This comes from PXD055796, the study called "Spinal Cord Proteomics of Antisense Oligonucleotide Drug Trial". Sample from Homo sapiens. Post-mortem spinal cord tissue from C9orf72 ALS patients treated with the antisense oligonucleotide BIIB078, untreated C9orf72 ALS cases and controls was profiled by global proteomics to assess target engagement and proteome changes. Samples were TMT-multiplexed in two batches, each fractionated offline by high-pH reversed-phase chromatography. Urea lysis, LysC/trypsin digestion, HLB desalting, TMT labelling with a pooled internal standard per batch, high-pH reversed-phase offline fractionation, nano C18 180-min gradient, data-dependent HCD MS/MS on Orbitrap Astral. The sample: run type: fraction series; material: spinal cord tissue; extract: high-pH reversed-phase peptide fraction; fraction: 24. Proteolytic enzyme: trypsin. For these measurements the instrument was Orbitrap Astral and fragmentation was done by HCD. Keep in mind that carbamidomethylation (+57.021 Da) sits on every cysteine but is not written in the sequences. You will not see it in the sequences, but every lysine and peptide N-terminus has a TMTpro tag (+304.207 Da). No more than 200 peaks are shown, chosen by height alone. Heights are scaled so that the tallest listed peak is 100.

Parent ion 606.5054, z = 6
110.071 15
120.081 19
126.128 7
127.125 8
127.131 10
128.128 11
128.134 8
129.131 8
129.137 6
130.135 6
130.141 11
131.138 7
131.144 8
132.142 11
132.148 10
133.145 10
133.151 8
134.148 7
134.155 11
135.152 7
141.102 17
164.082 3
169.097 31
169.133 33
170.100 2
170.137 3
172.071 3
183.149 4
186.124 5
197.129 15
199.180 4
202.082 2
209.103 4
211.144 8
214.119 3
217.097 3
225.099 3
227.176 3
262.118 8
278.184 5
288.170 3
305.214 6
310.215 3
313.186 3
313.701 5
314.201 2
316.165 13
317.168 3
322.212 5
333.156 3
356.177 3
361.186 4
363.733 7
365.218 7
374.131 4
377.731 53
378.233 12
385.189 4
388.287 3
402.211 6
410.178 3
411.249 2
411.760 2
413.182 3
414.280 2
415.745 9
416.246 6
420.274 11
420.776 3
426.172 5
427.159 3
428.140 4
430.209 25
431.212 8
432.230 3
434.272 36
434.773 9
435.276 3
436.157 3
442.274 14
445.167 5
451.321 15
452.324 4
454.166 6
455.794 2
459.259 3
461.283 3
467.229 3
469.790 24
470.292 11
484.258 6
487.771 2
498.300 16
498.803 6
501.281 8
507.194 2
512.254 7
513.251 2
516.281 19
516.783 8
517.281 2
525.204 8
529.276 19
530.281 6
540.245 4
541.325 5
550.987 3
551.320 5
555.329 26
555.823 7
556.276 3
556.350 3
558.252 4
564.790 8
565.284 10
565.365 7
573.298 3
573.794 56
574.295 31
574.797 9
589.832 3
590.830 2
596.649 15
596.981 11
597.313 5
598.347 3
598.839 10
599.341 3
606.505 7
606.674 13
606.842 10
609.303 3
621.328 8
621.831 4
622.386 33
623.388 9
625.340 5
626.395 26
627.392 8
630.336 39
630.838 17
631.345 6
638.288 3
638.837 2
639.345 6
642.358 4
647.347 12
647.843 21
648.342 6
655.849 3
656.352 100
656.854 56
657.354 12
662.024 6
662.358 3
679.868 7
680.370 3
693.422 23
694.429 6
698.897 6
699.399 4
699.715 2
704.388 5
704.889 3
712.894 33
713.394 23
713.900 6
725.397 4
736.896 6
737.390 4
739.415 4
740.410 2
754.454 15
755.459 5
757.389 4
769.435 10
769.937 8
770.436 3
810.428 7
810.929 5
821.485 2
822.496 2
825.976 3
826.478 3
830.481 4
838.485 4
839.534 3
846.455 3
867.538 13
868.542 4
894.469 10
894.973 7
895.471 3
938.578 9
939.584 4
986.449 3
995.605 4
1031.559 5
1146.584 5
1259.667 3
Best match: HIAQLAGNSDLILPVPAFNVIN[Deamidated]GGSHAGNK
Certainty: 99%
Could also be: n/a
Molecular formula: C150[13C]14H263N41[15N]4O47 | Mass error: -1.0 ppm | Explained intensity: 86% | Species: Homo sapiens | Observed mass: 3632.989 Da | Order not shown by the fragments: P14-V15, P16-A17
Annotated peaks:
- b10(2+), 656.352
- y9(2+), 573.794
- b10(2+) 13C, 656.854
- b4(2+), 377.731
- y10(2+), 630.336
- b5(2+), 434.272
- int. PV-CO, 169.133
- b11(2+), 712.894
- y3, 622.386
- int. PA, 169.097
- y9(2+) 13C, 574.295
- b8(2+), 555.329
- b3, 626.395
- int. PAFN, 430.209
- b6(2+), 469.790
- y4, 693.422
- b11(2+) 13C, 713.394
- b10-NH3(2+), 647.843
- int. PAFNV, 529.276
- Imm-F, 120.081
- y8(2+), 516.281
- y10(2+) 13C, 630.838
- int. PA-CO, 141.102
- b7(2+), 498.300
- y1, 451.321
- int. PV, 197.129
- b4, 754.454
- y15(3+), 596.649
- Imm-H, 110.071
- b1, 442.274
- int. PAF, 316.165
- precursor(6+) 13C, 606.674
- b5, 867.538
- b4(2+) 13C, 378.233
- b10(2+) 13C2, 657.354
- b10-H2O(2+), 647.347
- reporter ion, 134.155
- y15(3+) 13C, 596.981
- reporter ion, 132.142
- reporter ion, 130.141
- b6(2+) 13C, 470.292
- reporter ion, 128.128
- y15(2+), 894.469
- b12(2+), 769.435
- reporter ion, 132.148
- reporter ion, 127.131
- reporter ion, 133.145
- y9-NH3(2+), 565.284
- b9(2+), 598.839
- precursor(6+) 13C2, 606.842
- b6, 938.578
- y5(2+), 415.745
- b5(2+) 13C, 434.773
- y3 13C, 623.388
- y9(2+) 13C2, 574.797
- reporter ion, 129.131
- reporter ion, 128.134
- int. PAFN 13C, 431.212
- int. FN, 262.118
- b12(2+) 13C, 769.937
- reporter ion, 131.144
- y8(2+) 13C, 516.783
- reporter ion, 127.125
- int. LP, 211.144
- y10-H2O(2+), 621.328
- reporter ion, 133.151
- y9-H2O(2+), 564.790
- reporter ion, 131.138
- reporter ion, 126.128
- y15(2+) 13C, 894.973
- precursor(6+), 606.505
- reporter ion, 135.152
- int. PVPA, 365.218
- reporter ion, 134.148
- y2, 565.365
- y13(2+), 810.428
- y11(2+), 679.868
- y4 13C, 694.429
- reporter ion, 130.135
- reporter ion, 129.137
- y12(2+), 736.896
- b11(2+) 13C2, 713.900
- whole tag, 305.214
- y17(3+), 662.024
- y5(2+) 13C, 416.246
- int. PAFNV 13C, 530.281
- y10(2+) 13C2, 631.345
- b10-NH3(2+) 13C, 648.342
- b7(2+) 13C, 498.803
- y13(2+) 13C, 810.929
- y9, 1146.584
- y15(3+) 13C2, 597.313
- y8, 1031.559
- b4 13C, 755.459
- b2(2+), 278.184
- b3(2+), 313.701
- b11-NH3(2+), 704.388
- int. NV-CO, 186.124
- int. FNV, 361.186
- b5 13C, 868.542
- y12(2+) 13C, 737.390
- int. HA, 209.103
- b7, 995.605
- int. LI-CO, 199.180
- b6 13C, 939.584
- int. PAFNVI, 642.358
- int. GNSD, 374.131
- y1 13C, 452.324
- y10-H2O(2+) 13C, 621.831
- y5, 830.481
- int. LP-CO, 183.149
- b13(2+), 825.976
- int. PV-CO 13C, 170.137
- b9(2+) 13C, 599.341
- int. NV, 214.119
- int. GN, 172.071
- b13(2+) 13C, 826.478
- y17(3+) 13C, 662.358
- int. LPV, 310.215
- y11(2+) 13C, 680.370
- int. AFN, 333.156
- y6(2+), 459.259
- int. LI, 227.176
- y10, 1259.667
- b5(2+) 13C2, 435.276
- int. IAQ, 313.186
- b9-H2O(2+), 589.832
- y15(2+) 13C2, 895.471
- b11-NH3(2+) 13C, 704.889
- int. SH, 225.099
- b12(2+) 13C2, 770.436
- int. PAF 13C, 317.168
- b3(2+) 13C, 314.201
- y7(2+), 487.771
- int. PA 13C, 170.100
- y18(3+), 699.715
- a1, 414.280
- y8(2+) 13C2, 517.281
- int. NS, 202.082